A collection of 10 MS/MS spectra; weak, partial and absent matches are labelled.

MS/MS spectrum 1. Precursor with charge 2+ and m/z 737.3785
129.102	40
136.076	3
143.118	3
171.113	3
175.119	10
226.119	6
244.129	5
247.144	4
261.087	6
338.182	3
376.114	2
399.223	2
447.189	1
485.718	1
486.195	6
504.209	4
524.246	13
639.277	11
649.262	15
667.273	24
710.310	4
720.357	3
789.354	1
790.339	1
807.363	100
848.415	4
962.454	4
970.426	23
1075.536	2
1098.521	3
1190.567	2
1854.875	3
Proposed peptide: AVIDLNGASAADQTK (prob. 0.90)
Bonds covered: 6 of 14; Organism: Nitrososphaera viennensis
Marked peaks: {"y1-18": 129.10, "a2": 143.12, "b2": 171.11, "b4": 399.22, "y7": 720.36, "y9": 848.42, "y10": 962.45, "y11": 1075.54, "y12": 1190.57}

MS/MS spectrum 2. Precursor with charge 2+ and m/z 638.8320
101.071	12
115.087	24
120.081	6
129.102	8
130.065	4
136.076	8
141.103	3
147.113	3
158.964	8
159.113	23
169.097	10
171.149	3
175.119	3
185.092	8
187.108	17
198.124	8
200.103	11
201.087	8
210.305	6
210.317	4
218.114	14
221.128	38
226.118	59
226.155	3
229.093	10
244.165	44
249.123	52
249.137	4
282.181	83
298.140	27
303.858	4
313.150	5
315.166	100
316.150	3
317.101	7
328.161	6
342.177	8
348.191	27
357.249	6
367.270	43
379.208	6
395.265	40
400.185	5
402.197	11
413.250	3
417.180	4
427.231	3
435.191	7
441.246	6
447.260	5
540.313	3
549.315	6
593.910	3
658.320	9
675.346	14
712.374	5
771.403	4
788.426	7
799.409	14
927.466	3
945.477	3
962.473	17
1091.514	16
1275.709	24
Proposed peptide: TFVVNNISSPQA (prob. 0.99)
Bonds covered: 8 of 11; Organism: Nitrososphaera viennensis
Marked peaks: {"imm(Q)": 101.07, "imm(F)": 120.08, "y2-18": 200.10, "y2-17": 201.09, "y2": 218.11, "a2": 221.13, "b2": 249.12, "y3-17": 298.14, "SPQ internal": 313.15, "y3": 315.17, "VNN internal": 328.16, "NNI internal": 342.18, "b3": 348.19, "SSPQ internal": 400.19, "y4": 402.20, "VVNN internal": 427.23, "VNNI internal": 441.25, "b4": 447.26, "b6-17": 658.32, "b6": 675.35, "b7-17": 771.40, "b7": 788.43}

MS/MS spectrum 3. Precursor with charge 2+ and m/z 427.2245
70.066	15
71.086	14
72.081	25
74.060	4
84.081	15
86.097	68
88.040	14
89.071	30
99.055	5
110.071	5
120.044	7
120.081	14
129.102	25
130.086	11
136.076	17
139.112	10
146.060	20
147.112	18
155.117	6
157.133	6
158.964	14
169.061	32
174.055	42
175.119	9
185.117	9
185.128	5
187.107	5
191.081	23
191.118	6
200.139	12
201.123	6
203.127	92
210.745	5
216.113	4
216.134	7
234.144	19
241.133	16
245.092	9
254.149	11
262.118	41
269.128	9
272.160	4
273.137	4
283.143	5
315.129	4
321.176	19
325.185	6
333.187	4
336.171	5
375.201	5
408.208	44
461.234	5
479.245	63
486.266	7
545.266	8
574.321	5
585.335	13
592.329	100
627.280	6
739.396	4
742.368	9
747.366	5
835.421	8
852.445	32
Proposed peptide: AW(+3.99)LASSSK (prob. 0.85)
Bonds covered: 6 of 7; Organism: Nitrososphaera viennensis
Marked peaks: {"imm(K-17)": 84.08, "imm(L/I)": 86.10, "y1-18": 129.10, "y1-17": 130.09, "y1": 147.11, "y2-18": 216.13, "y2": 234.14, "LAS-18 internal": 254.15, "b2": 262.12, "LAS internal": 272.16, "y3": 321.18, "b3": 375.20, "y4": 408.21, "y5-18": 461.23, "y5": 479.25, "y6-18": 574.32, "y6": 592.33}

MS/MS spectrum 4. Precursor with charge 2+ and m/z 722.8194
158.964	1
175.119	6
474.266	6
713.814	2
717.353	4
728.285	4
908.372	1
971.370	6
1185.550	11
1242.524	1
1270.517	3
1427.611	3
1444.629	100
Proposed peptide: GSDFLADQDVAER and a sodium ion in place of a proton (+21.982 Da), position not fixed by the fragments (prob. 0.40)
Marked peaks: {"y1": 175.12, "y4": 474.27, "precursor-18^2+": 713.81, "y6": 717.35, "b7": 728.29, "y8-17": 908.37, "b9": 971.37, "y10": 1185.55, "a12": 1242.52, "b12": 1270.52, "precursor": 1444.63}

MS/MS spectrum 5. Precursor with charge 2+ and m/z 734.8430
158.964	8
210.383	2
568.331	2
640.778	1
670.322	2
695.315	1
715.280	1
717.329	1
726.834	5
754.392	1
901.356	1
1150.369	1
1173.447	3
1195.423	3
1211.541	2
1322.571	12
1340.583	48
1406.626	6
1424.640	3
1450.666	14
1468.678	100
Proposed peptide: ETVYAEGEHAGRK plus a sodium ion in place of a proton (+21.982 Da), site not determined (prob. 0.35)
Marked peaks: {"y5": 568.33, "b6": 715.28, "y7": 754.39, "b8": 901.36, "b12": 1322.57, "precursor": 1468.68}

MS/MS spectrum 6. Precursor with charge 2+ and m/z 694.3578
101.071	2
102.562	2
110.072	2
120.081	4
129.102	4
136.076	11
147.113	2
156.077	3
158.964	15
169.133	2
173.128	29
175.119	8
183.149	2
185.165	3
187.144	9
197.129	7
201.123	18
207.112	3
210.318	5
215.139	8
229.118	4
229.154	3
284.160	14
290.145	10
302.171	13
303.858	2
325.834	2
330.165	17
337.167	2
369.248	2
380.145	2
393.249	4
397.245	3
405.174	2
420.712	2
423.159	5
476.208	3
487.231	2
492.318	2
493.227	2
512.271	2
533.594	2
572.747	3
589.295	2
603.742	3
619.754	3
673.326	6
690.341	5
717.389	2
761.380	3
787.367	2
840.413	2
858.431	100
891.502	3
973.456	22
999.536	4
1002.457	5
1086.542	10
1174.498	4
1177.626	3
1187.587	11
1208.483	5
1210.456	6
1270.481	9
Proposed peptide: SITLDPATIADDR (prob. 0.99)
Bonds covered: 11 of 12; Organism: Nitrososphaera viennensis
Marked peaks: {"a2": 173.13, "y1": 175.12, "IT-28 internal": 187.14, "IT-18 internal": 197.13, "b2": 201.12, "IT internal": 215.14, "LD internal": 229.12, "b3-18": 284.16, "y2": 290.15, "b3": 302.17, "TLD internal": 330.17, "b4-18": 397.25, "y3": 405.17, "y8-18^2+": 420.71, "y4": 476.21, "y9^2+": 487.23, "b5-18": 512.27, "y5": 589.30, "y6": 690.34, "y7": 761.38, "y8-18": 840.41, "y8": 858.43, "y9": 973.46, "y10": 1086.54, "y11": 1187.59}

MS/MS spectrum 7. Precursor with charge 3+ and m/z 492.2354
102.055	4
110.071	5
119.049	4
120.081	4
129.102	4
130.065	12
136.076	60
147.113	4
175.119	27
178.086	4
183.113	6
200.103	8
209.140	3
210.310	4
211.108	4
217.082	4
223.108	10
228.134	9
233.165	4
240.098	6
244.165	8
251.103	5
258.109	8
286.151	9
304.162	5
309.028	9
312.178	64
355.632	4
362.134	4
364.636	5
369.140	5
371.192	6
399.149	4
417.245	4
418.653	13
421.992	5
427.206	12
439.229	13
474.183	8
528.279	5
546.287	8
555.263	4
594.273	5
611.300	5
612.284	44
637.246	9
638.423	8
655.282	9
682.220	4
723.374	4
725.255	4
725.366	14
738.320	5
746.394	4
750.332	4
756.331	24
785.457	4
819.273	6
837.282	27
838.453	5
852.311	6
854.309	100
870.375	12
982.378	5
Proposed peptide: YSEQELIGQN(+0.98)HR (prob. 0.99)
Bonds covered: 8 of 11; Organism: Nitrososphaera viennensis
Marked peaks: {"imm(E)": 102.06, "imm(H)": 110.07, "imm(Y)": 136.08, "y1": 175.12, "a2": 223.11, "b2": 251.10, "y2": 312.18, "b3-18": 362.13, "QEL internal": 371.19, "y3": 427.21, "SEQE internal": 474.18, "y4": 555.26, "y5": 612.28, "b5": 637.25, "y6": 725.37, "b6": 750.33, "y7": 838.45}

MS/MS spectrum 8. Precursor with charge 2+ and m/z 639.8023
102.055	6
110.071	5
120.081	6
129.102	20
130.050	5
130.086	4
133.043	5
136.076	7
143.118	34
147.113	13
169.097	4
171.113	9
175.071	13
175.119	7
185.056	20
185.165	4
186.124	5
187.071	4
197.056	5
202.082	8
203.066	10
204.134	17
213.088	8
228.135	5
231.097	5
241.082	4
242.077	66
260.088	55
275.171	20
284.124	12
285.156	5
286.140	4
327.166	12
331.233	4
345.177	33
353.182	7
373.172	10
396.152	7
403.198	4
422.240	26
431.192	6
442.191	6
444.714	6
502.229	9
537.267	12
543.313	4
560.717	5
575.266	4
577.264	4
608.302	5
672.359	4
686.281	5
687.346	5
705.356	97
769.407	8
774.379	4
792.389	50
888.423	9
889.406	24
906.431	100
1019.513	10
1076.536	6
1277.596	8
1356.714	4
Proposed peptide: DSGINSPADFAGK (prob. 0.99)
Bonds covered: 11 of 12; Organism: Nitrososphaera viennensis
Marked peaks: {"imm(F)": 120.08, "y1-18": 129.10, "y1-17": 130.09, "GI-28 internal": 143.12, "y1": 147.11, "PA internal": 169.10, "GI internal": 171.11, "a2": 175.07, "b2-18": 185.06, "y2-18": 186.12, "AD internal": 187.07, "NS internal": 202.08, "b2": 203.07, "y2": 204.13, "IN internal": 228.14, "b3-18": 242.08, "b3": 260.09, "y3": 275.17, "PAD internal": 284.12, "GIN internal": 285.16, "a4": 345.18, "y7^2+": 353.18, "b4": 373.17, "y4": 422.24, "PADF internal": 431.19, "y9-18^2+": 444.71, "PADFA internal": 502.23, "y5": 537.27, "y6": 608.30, "y7-18": 687.35, "y7": 705.36, "y8-18": 774.38, "y8": 792.39, "y9-18": 888.42, "y9-17": 889.41, "y9": 906.43, "y10": 1019.51, "y11": 1076.54}

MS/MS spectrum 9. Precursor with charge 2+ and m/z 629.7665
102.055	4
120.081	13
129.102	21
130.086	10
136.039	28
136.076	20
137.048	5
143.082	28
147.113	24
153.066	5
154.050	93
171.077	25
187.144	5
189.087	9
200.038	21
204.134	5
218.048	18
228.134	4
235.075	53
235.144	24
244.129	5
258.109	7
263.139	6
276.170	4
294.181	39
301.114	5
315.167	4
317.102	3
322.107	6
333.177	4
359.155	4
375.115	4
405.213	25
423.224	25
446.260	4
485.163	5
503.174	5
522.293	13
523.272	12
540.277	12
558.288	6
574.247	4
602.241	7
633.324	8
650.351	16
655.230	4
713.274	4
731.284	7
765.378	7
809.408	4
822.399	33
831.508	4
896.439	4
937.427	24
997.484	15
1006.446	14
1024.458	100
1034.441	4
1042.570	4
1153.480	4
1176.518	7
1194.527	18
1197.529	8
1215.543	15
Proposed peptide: SM(+15.99)SDGDQVEFK (prob. 0.99)
Bonds covered: 9 of 10; Organism: Nitrososphaera viennensis
Marked peaks: {"imm(E)": 102.06, "imm(F)": 120.08, "y1-18": 129.10, "y1-17": 130.09, "y1": 147.11, "b2-64": 171.08, "QV internal": 228.13, "b2": 235.08, "b3-64": 258.11, "y2-18": 276.17, "y2": 294.18, "GDQ internal": 301.11, "b3": 322.11, "SDGD internal": 375.12, "y3-18": 405.21, "y3": 423.22, "y4": 522.29, "y5-17": 633.32, "y5": 650.35, "y6": 765.38, "y7": 822.40, "y8": 937.43, "y9-18": 1006.45, "y9": 1024.46, "y10-18": 1153.48}

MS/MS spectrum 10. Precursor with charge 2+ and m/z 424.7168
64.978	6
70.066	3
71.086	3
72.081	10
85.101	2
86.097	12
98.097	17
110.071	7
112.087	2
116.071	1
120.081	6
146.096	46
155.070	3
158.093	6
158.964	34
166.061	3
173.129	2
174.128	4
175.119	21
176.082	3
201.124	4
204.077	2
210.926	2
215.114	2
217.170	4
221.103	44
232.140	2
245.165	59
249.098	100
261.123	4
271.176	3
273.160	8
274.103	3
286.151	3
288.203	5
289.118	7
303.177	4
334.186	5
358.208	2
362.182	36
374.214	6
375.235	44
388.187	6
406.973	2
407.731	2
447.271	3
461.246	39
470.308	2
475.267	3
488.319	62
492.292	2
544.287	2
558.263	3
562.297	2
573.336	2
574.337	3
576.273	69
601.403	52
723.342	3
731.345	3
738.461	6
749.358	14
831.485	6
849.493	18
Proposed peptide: (+26.02)-VFDSAAGR (prob. 0.40)
Marked peaks: {"imm(V)": 72.08, "a1": 98.10, "imm(R-17)": 112.09, "imm(F)": 120.08, "y1-17": 158.09, "y1": 175.12, "y2-17": 215.11, "y2": 232.14, "a2": 245.17, "b2": 273.16, "DSA internal": 274.10, "y3-17": 286.15, "y3": 303.18, "y4": 374.21, "b3": 388.19, "y5": 461.25, "y6-18": 558.26, "y6": 576.27, "y7": 723.34}

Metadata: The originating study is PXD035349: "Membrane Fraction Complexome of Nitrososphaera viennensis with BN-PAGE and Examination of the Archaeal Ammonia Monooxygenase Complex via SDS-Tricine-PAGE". The analysed material came from Nitrososphaera viennensis EN76. Digestion enzyme: trypsin. Instrument of acquisition: Q Exactive HF. The peak lists were processed by MaxQuant, which moves fragments of known charge to their 1+ m/z.